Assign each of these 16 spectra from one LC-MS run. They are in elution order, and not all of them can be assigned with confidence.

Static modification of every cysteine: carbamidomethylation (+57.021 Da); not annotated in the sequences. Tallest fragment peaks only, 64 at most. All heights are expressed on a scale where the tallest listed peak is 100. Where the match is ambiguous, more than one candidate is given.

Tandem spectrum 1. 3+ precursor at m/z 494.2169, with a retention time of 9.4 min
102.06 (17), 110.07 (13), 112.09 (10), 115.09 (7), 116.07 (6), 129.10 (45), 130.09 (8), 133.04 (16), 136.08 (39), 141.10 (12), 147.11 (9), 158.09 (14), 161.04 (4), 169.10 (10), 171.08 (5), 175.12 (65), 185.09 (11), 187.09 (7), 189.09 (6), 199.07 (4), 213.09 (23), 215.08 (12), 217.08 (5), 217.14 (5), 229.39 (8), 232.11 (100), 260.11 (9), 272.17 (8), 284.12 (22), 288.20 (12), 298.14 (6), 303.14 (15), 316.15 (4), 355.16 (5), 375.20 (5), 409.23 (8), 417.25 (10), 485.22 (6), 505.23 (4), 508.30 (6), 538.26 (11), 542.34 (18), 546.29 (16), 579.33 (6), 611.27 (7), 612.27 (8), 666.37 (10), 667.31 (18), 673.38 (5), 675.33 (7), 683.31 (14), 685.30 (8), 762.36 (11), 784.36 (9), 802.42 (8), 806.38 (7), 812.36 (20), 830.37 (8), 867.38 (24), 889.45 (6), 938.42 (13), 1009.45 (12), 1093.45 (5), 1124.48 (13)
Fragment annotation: {"147.11": "y1", "867.38": "y8", "938.42": "y9", "1009.45": "y10", "505.23": "y10 2+", "1124.48": "y11", "611.27": "y12 2+", "260.11": "b2", "129.10": "y1-H2O", "130.09": "y1-NH3", "133.04": "a1", "232.11": "a2", "284.12": "PDA internal", "355.16": "PDAA internal"}
Candidate sequences:
1. CVPDAAGGCCGTKK	0.90
Modifications: only the fixed ones
Precursor error: +1.4 ppm
Protein: Arsenite methyltransferase (AS3MT, Q9HBK9)
Order not fixed by the main ion series: C1-V2, G7-K13

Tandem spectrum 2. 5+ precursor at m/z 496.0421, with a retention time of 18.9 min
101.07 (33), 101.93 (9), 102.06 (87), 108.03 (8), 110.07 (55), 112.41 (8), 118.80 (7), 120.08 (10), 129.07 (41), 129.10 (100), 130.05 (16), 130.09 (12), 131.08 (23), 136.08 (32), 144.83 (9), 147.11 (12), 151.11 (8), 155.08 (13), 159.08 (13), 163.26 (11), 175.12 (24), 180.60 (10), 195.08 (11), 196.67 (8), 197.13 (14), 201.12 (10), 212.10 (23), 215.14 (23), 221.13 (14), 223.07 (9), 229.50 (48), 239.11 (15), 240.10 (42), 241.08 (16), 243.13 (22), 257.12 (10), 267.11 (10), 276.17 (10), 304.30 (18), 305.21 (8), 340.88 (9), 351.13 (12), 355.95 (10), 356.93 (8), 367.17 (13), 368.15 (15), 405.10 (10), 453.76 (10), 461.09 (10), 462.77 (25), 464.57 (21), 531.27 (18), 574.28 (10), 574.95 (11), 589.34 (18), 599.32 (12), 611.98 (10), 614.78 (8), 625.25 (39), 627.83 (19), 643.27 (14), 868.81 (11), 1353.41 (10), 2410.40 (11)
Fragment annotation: {"175.12": "y1", "462.77": "y8 2+", "599.32": "y11 2+", "627.83": "y12 2+", "464.57": "y13 3+", "531.27": "y15 3+", "574.28": "y16 3+", "611.98": "y17 3+", "257.12": "b2", "643.27": "b5", "453.76": "y8-H2O 2+", "239.11": "b2-H2O", "240.10": "b2-NH3", "367.17": "b3-H2O", "368.15": "b3-NH3", "625.25": "b5-H2O", "101.07": "a1", "102.06": "Imm-E", "110.07": "Imm-H"}
Candidate sequences:
1. QQQEELEAEHGTGDKPAAPRER	0.90
Modifications: none
Precursor error: +0.1 ppm
Protein: Bystin (BYSL, Q13895)
Order not fixed by the main ion series: Q3-E5, A8-E9, T12-D14, K15-E21

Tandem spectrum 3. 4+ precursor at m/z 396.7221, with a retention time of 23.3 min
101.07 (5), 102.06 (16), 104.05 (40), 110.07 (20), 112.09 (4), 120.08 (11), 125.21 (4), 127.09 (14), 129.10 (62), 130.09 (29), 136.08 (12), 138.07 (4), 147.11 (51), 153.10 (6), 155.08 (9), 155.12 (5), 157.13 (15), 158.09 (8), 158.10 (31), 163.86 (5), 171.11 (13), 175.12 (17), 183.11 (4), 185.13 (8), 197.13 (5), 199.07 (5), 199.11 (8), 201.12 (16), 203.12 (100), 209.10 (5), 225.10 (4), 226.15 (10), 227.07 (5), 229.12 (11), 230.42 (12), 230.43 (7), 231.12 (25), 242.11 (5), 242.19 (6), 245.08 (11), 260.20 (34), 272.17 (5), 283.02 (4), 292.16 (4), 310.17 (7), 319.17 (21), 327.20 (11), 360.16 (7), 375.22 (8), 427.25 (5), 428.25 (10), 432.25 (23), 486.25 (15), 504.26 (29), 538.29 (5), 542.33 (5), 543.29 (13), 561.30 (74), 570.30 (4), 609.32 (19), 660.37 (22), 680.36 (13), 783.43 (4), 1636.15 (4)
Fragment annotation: {"147.11": "y1", "260.20": "y2", "375.22": "y3", "504.26": "y4", "199.11": "b2", "327.20": "b3", "428.25": "b4", "129.10": "y1-H2O", "130.09": "y1-NH3", "242.19": "y2-H2O", "486.25": "y4-H2O", "570.30": "y11-NH3 2+", "310.17": "b3-NH3", "171.11": "a2", "242.11": "GPS internal", "102.06": "Imm-E"}
Candidate sequences:
1. TPKTPKGPSSVEDIK	0.99
Modifications: none
Precursor error: +1.7 ppm
Protein: Nucleophosmin (NPM1, P06748)
Order not fixed by the main ion series: T1-P2, P5-V11

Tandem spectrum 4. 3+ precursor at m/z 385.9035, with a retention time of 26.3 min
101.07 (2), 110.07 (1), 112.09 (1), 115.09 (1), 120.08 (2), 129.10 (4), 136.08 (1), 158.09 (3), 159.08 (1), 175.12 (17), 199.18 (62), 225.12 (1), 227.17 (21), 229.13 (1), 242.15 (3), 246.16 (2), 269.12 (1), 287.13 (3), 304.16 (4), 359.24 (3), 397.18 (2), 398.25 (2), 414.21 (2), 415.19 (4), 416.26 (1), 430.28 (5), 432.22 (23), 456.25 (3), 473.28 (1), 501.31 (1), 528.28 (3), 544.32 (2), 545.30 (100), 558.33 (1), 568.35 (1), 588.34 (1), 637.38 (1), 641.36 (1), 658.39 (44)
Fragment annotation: {"175.12": "y1", "246.16": "y2", "359.24": "y3", "430.28": "y4", "501.31": "y5", "588.34": "y6", "398.25": "b3", "568.35": "b5", "158.09": "y1-NH3", "229.13": "y2-NH3", "637.38": "b6-H2O", "101.07": "Imm-Q", "112.09": "Imm-R-NH3"}
Candidate sequences:
1. IRQLGSAALAR	0.90
Modifications: none
Precursor error: +0.2 ppm
Protein: ADP-ribosylation factor GTPase-activating protein 2 (ARFGAP2, Q8N6H7)
Order not fixed by the main ion series: I1-Q3, L4-G5

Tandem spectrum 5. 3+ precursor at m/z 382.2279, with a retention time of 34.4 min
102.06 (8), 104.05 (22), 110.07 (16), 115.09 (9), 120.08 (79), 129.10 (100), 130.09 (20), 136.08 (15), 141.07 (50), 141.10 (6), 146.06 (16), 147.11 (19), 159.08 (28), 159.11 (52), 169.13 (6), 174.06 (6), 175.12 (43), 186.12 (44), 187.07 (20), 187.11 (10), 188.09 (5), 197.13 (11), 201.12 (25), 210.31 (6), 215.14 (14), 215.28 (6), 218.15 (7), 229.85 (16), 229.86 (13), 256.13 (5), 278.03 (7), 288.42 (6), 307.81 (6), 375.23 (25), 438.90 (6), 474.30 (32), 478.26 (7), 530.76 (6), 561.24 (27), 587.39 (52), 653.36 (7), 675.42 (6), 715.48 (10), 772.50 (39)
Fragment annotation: {"175.12": "y1", "375.23": "y3", "474.30": "y4", "587.39": "y5", "715.48": "y6", "772.50": "y7", "187.07": "b2", "653.36": "b7-H2O", "159.08": "a2"}
Candidate sequences:
1. ADSVGKLVTVR	0.99
Modifications: none
Precursor error: +0.6 ppm
Protein: DNA replication licensing factor MCM7 (MCM7, P33993)
Order not fixed by the main ion series: A1-D2, S3-V4, T9-V10

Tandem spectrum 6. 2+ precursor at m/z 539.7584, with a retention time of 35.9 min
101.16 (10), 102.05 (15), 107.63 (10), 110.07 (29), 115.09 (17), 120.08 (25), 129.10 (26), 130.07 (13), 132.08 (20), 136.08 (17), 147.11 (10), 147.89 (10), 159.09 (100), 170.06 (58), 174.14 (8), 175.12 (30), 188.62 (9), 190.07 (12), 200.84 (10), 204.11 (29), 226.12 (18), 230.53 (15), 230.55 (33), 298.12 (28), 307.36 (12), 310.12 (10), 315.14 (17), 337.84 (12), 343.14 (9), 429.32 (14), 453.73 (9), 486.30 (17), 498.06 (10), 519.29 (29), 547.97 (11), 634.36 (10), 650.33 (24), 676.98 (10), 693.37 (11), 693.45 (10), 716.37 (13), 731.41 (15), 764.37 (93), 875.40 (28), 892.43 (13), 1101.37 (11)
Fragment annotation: {"175.12": "y1", "519.29": "y5", "650.33": "y6", "764.37": "y7", "892.43": "y8", "315.14": "b2", "875.40": "y8-NH3", "298.12": "b2-NH3", "159.09": "Imm-W"}
Candidate sequences:
1. WQNMGTSVR	0.99
Modifications: none
Precursor error: -0.3 ppm
Protein: Protein PIMREG (PIMREG, Q9BSJ6)
Order not fixed by the main ion series: G5-V8

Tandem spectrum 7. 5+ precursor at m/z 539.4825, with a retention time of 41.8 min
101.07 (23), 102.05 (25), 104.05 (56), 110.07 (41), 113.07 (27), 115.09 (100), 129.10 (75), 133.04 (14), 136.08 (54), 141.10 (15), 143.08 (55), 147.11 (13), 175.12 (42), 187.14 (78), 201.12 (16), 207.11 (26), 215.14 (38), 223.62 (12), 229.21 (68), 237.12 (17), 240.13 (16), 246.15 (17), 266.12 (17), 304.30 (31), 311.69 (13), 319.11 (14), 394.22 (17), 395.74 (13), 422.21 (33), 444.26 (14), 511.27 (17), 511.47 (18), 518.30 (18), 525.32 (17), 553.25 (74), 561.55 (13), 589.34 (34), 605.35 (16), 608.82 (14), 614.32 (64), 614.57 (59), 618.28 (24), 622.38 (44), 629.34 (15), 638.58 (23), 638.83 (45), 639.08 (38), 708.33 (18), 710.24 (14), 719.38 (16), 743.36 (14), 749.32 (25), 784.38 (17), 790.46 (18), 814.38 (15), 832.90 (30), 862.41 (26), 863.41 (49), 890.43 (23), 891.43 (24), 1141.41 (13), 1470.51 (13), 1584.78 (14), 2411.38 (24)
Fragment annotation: {"175.12": "y1", "525.32": "y4", "622.38": "y5", "311.69": "y5 2+", "790.46": "y7", "395.74": "y7 2+", "444.26": "y8 2+", "143.08": "b2", "240.13": "b3", "605.35": "y5-NH3", "115.09": "a2", "102.05": "Imm-E"}
Candidate sequences:
1. AAPPDVGEERRGGGGTELGPPAPPRPR	0.90
Modifications: none
Precursor error: -1.2 ppm
Protein: 7SK snRNA methylphosphate capping enzyme (MEPCE, Q7L2J0)
Order not fixed by the main ion series: P4-G19, P21-A22, P24-P26

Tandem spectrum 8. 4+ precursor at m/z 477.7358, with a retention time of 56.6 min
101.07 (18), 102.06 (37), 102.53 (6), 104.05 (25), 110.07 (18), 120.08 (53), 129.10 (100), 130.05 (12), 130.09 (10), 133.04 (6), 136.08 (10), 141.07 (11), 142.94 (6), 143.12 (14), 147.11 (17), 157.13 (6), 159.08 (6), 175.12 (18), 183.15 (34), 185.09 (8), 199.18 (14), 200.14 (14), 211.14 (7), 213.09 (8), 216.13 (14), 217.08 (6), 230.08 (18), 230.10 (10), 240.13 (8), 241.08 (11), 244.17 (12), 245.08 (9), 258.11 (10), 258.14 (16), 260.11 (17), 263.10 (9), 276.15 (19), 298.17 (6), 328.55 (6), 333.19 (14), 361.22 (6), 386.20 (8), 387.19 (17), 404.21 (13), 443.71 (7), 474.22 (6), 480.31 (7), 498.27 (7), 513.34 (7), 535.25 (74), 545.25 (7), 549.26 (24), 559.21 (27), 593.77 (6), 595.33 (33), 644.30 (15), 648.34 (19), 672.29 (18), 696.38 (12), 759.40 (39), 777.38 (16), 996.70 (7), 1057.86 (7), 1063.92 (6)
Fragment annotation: {"147.11": "y1", "276.15": "y2", "404.21": "y3", "535.25": "y4", "648.34": "y5", "777.38": "y6", "216.13": "b2", "474.22": "b4", "545.25": "b5", "129.10": "y1-H2O", "130.09": "y1-NH3", "258.14": "y2-H2O", "386.20": "y3-H2O", "387.19": "y3-NH3", "443.71": "b8-H2O 2+", "101.07": "Imm-Q", "102.06": "Imm-E", "104.05": "Imm-M", "133.04": "Imm-C(cam)"}
Candidate sequences:
1. SKEEACKAVQEIMQEK	0.99
Modifications: only the fixed ones
Precursor error: +0.7 ppm
Protein: Trifunctional purine biosynthetic protein adenosine-3 (GART, P22102)
Order not fixed by the main ion series: S1-K2, C6-Q10

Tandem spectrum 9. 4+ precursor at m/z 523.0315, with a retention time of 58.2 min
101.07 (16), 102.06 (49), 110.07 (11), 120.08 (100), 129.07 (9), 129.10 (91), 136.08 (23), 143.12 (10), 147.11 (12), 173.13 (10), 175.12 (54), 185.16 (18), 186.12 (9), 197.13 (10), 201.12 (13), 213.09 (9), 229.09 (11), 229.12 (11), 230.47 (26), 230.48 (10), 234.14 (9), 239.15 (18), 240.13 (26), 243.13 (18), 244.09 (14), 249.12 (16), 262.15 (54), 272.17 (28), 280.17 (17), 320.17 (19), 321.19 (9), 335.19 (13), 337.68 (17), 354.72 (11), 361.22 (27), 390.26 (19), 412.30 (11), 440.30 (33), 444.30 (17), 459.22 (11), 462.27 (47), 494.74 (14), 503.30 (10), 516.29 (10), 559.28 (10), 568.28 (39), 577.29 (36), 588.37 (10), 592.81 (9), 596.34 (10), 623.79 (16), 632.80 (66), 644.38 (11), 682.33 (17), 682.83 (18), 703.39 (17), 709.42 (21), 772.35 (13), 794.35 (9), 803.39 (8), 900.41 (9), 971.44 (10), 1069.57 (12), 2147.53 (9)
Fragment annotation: {"175.12": "y1", "262.15": "y2", "361.22": "y3", "462.27": "y4", "577.29": "y5", "320.17": "b2", "516.29": "b4", "644.38": "b5", "559.28": "y5-H2O", "102.06": "Imm-E", "136.08": "Imm-Y"}
Candidate sequences:
1. YRPVKLNEIVGNEDTVSR	0.90
Modifications: none
Precursor error: +0.3 ppm
Protein: Replication factor C subunit 2 (RFC2, P35250)
Order not fixed by the main ion series: Y1-R2, P3-V4, L6-E13

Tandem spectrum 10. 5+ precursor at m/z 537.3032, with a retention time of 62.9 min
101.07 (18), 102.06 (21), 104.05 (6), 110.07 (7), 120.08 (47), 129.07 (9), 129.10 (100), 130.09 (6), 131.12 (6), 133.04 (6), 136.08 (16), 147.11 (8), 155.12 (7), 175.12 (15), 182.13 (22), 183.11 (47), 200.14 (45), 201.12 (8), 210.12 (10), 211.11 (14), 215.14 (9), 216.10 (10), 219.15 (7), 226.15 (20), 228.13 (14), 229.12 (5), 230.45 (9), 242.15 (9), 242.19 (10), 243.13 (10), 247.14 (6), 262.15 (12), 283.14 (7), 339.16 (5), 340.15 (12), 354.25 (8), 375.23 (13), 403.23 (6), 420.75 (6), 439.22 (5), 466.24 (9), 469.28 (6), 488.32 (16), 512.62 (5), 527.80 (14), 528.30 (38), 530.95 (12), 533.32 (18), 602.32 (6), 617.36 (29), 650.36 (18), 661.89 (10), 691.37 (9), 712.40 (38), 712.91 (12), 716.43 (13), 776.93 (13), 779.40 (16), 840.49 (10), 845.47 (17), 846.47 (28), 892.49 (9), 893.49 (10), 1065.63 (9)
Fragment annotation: {"175.12": "y1", "712.40": "y6", "840.49": "y7", "420.75": "y7 2+", "1065.63": "y9", "533.32": "y9 2+", "661.89": "y12 2+", "776.93": "y14 2+", "242.19": "b2", "488.32": "b4", "617.36": "b5", "469.28": "y4-NH3", "354.25": "PKK internal", "375.23": "KVF internal", "101.07": "Imm-Q", "102.06": "Imm-E", "120.08": "Imm-F"}
Candidate sequences:
1. IKVFEGQTNIETSGLPKKPEITPR	0.90
Modifications: none
Precursor error: +1.6 ppm
Protein: SH3 domain-containing protein 19 (SH3D19, Q5HYK7)
Order not fixed by the main ion series: I1-K2, V3-F4, G6-I10, E11-T12, S13-L15, P16-K17, P19-P23
Likely co-fragmented peptide: QVAGTMKLELAQYR (3+), giving b2 228.13, y3 466.24, y5 650.36, y6 779.40, y7 892.49

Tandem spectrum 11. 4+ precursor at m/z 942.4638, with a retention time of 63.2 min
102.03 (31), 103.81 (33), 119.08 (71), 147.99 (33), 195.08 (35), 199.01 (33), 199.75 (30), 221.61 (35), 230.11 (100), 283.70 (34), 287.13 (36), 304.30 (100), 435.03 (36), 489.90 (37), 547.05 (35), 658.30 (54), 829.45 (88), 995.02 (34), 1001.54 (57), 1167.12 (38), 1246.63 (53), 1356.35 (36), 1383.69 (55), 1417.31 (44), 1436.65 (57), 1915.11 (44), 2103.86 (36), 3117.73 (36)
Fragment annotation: {"829.45": "y8", "1001.54": "y10", "1246.63": "y13", "1383.69": "y14", "995.02": "y20 2+", "230.11": "b2", "287.13": "b3", "1436.65": "b13", "658.30": "PKESSE internal"}
Candidate sequences:
1. TQGYLESPKESSEPTGSPAPVIQHSSATAPSNGLSVR	0.60

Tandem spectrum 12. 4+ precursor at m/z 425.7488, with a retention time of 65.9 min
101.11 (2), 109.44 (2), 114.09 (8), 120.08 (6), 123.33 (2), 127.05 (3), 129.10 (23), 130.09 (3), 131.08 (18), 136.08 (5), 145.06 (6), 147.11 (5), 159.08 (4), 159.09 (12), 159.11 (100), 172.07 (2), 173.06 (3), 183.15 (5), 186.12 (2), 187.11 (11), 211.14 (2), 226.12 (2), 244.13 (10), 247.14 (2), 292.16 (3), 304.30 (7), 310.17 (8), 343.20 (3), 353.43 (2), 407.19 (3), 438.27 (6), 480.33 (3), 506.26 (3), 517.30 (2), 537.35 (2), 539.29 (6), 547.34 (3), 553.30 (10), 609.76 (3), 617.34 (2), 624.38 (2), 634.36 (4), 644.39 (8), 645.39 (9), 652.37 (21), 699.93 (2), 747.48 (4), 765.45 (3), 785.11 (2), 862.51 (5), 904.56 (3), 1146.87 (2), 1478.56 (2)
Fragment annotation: {"147.11": "y1", "310.17": "y2", "438.27": "y3", "553.30": "y4", "652.37": "y5", "765.45": "y6", "862.51": "y7", "699.93": "y12 2+", "187.11": "b2", "129.10": "y1-H2O", "130.09": "y1-NH3", "292.16": "y2-H2O", "159.11": "a2", "145.06": "DG-CO internal", "173.06": "DG internal", "183.15": "PI-CO internal", "211.14": "PI internal", "244.13": "DK internal", "343.20": "VDK internal", "407.19": "DKY internal", "480.33": "PIRL internal", "506.26": "VDKY internal", "101.11": "Imm-K", "136.08": "Imm-Y"}
Candidate sequences:
1. SVDGPIRLPIVDKYK	0.99
Modifications: none
Precursor error: -0.4 ppm
Protein: Eukaryotic peptide chain release factor GTP-binding subunit ERF3A (GSPT1, P15170)
Order not fixed by the main ion series: S1-V2, G4-L8

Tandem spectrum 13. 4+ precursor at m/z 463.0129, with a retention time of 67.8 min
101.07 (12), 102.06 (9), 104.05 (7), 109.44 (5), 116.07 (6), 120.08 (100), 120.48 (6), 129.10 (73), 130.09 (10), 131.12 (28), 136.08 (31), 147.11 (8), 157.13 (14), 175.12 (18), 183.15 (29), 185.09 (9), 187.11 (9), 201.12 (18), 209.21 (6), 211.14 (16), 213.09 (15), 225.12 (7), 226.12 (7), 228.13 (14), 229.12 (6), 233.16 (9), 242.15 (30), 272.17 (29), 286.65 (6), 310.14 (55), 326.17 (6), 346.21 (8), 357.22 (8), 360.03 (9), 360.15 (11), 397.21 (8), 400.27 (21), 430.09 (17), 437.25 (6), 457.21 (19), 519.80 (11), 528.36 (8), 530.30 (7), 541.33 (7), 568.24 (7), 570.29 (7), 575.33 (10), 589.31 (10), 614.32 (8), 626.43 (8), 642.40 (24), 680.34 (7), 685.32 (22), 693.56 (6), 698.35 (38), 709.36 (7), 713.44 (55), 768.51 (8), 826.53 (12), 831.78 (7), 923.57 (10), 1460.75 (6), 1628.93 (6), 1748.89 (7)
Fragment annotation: {"175.12": "y1", "272.17": "y2", "400.27": "y3", "528.36": "y4", "642.40": "y5", "713.44": "y6", "357.22": "y6 2+", "826.53": "y7", "923.57": "y8", "519.80": "y9 2+", "242.15": "b2", "698.35": "b6", "225.12": "b2-NH3", "680.34": "b6-H2O", "310.14": "PPD internal", "326.17": "IDP internal", "360.15": "PDF internal", "397.21": "DPLA internal", "457.21": "PPDF internal", "570.29": "PPDFI internal", "685.32": "PPDFID internal", "101.07": "Imm-Q", "120.08": "Imm-F"}
Candidate sequences:
1. LQPPDFIDPLANKKPR	0.99
Modifications: none
Precursor error: -1.8 ppm
Protein: RNA polymerase II elongation factor ELL (ELL, P55199)
Order not fixed by the main ion series: L1-Q2, P3-F6

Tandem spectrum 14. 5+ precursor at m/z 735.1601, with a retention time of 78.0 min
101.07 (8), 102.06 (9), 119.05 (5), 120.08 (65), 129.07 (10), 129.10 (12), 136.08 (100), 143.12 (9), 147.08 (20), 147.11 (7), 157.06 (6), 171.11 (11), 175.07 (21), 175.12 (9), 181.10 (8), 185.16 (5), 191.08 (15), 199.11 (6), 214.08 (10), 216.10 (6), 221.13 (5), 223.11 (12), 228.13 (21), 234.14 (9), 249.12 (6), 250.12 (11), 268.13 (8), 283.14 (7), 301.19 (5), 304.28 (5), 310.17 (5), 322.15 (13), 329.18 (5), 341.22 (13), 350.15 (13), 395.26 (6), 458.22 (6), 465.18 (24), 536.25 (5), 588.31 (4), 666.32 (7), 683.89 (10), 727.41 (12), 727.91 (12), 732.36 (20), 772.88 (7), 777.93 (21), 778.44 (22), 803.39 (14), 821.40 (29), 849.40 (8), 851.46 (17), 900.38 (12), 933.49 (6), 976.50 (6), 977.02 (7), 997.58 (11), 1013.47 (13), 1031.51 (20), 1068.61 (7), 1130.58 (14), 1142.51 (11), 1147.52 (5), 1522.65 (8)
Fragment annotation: {"147.11": "y1", "234.14": "y2", "997.58": "y9", "1068.61": "y10", "683.89": "y13 2+", "727.41": "y14 2+", "777.93": "y15 2+", "851.46": "y16 2+", "175.07": "b2", "1522.65": "b17", "129.10": "y1-H2O", "157.06": "b2-H2O", "214.08": "b3-H2O", "147.08": "a2", "129.07": "AG internal", "143.12": "GL-CO internal", "171.11": "GL internal", "181.10": "PT-H2O internal", "199.11": "PT internal", "216.10": "QS internal", "221.13": "FT-CO internal", "249.12": "FT internal", "101.07": "Imm-Q", "120.08": "Imm-F", "136.08": "Imm-Y", "727.91": "y14 2+ M+1", "778.44": "y15 2+ M+1"}
Candidate sequences:
1. SSGGSGGGPLSHFYSGSPTSYFTSGLQAGLKQSHLSK	0.90
Modifications: none
Precursor error: -0.3 ppm
Protein: Isoform 2 of Ribonucleoprotein PTB-binding 1 (RAVER1, Q8IY67-2)
Order not fixed by the main ion series: G3-S17, P18-Y21, G25-Q27, G29-L35

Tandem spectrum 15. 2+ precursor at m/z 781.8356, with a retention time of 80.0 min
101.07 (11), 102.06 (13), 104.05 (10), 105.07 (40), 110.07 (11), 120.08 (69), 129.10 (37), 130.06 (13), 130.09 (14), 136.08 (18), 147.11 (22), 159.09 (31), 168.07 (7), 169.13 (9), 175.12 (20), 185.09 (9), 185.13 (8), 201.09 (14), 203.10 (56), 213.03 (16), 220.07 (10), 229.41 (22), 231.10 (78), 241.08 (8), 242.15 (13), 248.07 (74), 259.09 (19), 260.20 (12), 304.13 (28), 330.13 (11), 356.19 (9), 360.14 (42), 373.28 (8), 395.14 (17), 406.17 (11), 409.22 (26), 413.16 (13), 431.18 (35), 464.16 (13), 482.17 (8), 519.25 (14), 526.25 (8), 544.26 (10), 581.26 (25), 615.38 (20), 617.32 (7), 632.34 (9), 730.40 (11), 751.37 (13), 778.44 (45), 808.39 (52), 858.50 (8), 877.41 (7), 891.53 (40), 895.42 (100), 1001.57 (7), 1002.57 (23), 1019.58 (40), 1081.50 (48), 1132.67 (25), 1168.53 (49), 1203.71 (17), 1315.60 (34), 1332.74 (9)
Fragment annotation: {"175.12": "y1", "409.22": "y3", "581.26": "y5", "751.37": "y7", "808.39": "y8", "895.42": "y9", "1081.50": "y10", "1168.53": "y11", "1315.60": "y12", "248.07": "b2", "395.14": "b3", "482.17": "b4", "877.41": "y9-H2O", "464.16": "b4-H2O", "220.07": "a2", "120.08": "Imm-F", "159.09": "Imm-W"}
Candidate sequences:
1. SCFSWSGGLGDFSR	0.99
Modifications: only the fixed ones
Precursor error: -3.4 ppm
Protein: Exonuclease 1 (EXO1, Q9UQ84)
Order not fixed by the main ion series: S1-C2, G8-L9, G10-D11, F12-S13

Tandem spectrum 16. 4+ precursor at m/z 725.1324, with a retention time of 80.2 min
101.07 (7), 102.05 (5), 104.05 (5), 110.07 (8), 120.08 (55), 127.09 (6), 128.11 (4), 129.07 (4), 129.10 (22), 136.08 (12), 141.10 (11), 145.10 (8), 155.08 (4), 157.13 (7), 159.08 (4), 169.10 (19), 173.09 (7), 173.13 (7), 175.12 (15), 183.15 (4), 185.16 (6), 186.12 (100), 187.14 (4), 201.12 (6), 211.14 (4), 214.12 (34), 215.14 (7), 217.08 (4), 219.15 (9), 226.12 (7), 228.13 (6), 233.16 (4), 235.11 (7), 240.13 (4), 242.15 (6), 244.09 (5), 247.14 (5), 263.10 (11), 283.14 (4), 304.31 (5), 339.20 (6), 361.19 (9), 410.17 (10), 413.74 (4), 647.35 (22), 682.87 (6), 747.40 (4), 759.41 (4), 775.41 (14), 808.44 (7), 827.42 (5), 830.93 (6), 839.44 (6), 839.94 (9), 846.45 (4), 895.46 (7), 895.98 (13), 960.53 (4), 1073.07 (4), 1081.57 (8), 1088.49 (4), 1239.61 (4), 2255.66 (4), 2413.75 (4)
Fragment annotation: {"175.12": "y1", "413.74": "y9 2+", "647.35": "y14 2+", "682.87": "y15 2+", "775.41": "y17 2+", "839.44": "y18 2+", "895.98": "y19 2+", "1081.57": "y22 2+", "846.45": "y25 3+", "895.46": "y26 3+", "214.12": "b2", "361.19": "b3", "830.93": "y18-NH3 2+", "1073.07": "y22-NH3 2+", "186.12": "a2", "127.09": "PG-CO internal", "129.07": "GA internal", "141.10": "AP-CO internal", "155.08": "PG internal", "169.10": "AP internal", "219.15": "VF-CO internal", "226.12": "APG internal", "228.13": "LN internal", "235.11": "FD-CO internal", "240.13": "AAP internal", "242.15": "LQ internal", "244.09": "NE internal", "247.14": "VF internal", "263.10": "FD internal", "339.20": "PGAL internal", "410.17": "FDF internal", "101.07": "Imm-Q", "102.05": "Imm-E", "120.08": "Imm-F", "839.94": "y18 2+ M+1"}
Candidate sequences:
1. NVFDFLNEKLQGQAPGALEAGAAPAGRR	0.90
Modifications: none
Precursor error: +2.1 ppm
Protein: Zinc finger CCCH-type with G patch domain-containing protein (ZGPAT, Q8N5A5)
Order not fixed by the main ion series: N1-V2, D4-L6, N7-K9, G12-Q13, P15-E19, A20-R27

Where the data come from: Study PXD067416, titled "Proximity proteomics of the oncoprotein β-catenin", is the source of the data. Material from Homo sapiens was analysed. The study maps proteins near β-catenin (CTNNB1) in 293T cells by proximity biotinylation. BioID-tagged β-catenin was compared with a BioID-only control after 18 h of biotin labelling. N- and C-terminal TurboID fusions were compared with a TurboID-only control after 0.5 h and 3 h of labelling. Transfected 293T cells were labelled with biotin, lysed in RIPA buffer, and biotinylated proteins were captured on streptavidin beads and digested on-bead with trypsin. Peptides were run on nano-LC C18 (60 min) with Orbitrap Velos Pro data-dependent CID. Cleaved with trypsin. Acquisition details: instrument LTQ Orbitrap Velos, fragmentation HCD.